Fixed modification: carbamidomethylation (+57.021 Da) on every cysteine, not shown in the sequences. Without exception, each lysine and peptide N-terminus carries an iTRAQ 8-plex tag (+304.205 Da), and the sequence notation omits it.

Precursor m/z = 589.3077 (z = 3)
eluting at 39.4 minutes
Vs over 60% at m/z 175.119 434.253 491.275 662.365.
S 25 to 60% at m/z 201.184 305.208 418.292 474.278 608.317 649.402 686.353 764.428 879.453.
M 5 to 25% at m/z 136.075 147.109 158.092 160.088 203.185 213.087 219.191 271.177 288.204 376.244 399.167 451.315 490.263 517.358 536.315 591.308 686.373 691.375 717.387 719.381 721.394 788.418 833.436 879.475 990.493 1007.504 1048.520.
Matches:
1. SSEIEQAVQSLDR [99%]
Modified residues: only the fixed ones | Chemical formula: C66[13C]7H124N21[15N]O28 | Theoretical neutral mass: 1764.9161 Da | Mass error: -8.4 ppm | From protein: Actin-related protein 2/3 complex subunit 5-like protein (Arpc5l, Q9D898) | Protein positions: 90-102 | Protein's organism: Mus musculus | Measured neutral mass: 1764.901 Da | Residues whose order the peaks leave open: S1-E3, E5-Q6, V8-Q9, S10-D12
Ions assigned:
| m/z | ion |
|---|---|
| 158.09 | y1-NH3 |
| 175.12 | y1 |
| 490.26 | y4 |
| 608.32 | b3 |
| 717.39 | y6 |
| 721.39 | b4 |
| 788.42 | y7 |

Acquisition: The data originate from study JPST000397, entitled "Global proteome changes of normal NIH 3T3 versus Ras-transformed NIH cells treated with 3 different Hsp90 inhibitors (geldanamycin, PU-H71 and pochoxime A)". The sample comes from Mus musculus. Recorded for this sample: material: cultured fibroblast cells; time: 24 h treatment; medium: DMEM with 10% fetal bovine serum; mixed in run: normal NIH-3T3 and Ras-transformed NIH-3T3 cells treated with vehicle (DMSO), geldanamycin, PU-H71 or pochoxime A. The peptides result from digestion with trypsin. Measurements were performed with TripleTOF 5600 as the instrument.